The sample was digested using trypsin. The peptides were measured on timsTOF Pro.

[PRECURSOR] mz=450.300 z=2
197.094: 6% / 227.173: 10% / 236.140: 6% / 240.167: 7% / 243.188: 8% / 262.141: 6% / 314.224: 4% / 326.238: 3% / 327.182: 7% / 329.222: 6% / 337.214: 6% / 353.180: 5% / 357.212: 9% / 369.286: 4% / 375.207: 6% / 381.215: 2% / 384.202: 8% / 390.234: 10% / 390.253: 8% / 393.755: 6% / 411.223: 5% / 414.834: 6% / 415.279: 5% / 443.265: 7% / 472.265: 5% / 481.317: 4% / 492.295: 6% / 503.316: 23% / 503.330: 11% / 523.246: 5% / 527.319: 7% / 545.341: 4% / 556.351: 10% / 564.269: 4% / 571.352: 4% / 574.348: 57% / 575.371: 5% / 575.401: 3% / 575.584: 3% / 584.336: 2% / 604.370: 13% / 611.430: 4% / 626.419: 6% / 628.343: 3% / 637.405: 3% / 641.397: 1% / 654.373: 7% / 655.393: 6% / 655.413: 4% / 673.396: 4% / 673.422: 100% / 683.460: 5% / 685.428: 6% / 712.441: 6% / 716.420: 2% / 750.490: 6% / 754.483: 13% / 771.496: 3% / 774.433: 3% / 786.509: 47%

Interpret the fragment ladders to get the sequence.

The 2+ precursor ion, m/z 450.300, has neutral mass 898.585 Da.

Series: y; read from: C-terminus; start: water plus a proton (19.018):
y2 262.141: +243.123 = maybe D + K, or R + S; order not shown
y3 390.234: +128.093 = K
y4 503.316: +113.082 = L/I
y5 574.348: +71.032 = A
y6 673.422: +99.074 = V
y7 786.509: +113.087 = L/I
The last y ion falls 113.08 short of MH+, which corresponds to L/I

b ladder, starting at 1.007 for a proton, read from the N-terminus:
b2 227.173: +226.166 = tentatively L/I + L/I
b3 326.238: +99.065 = V

Sequence with mass gaps: LLVALK<243.123>. L is written for L/I.

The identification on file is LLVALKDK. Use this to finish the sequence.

The gap of 243.123 is DK, calculated 243.122.
Whole peptide: calculated 898.585 Da, measured 898.585.

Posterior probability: 99%
Ion assignments:
262.141 y2
390.234 y3
503.316 y4
574.348 y5
673.422 y6
337.214 y6^2+
786.509 y7
393.755 y7^2+
227.173 b2
326.238 b3
556.351 y5-18
655.413 y6-18
357.212 int. LKD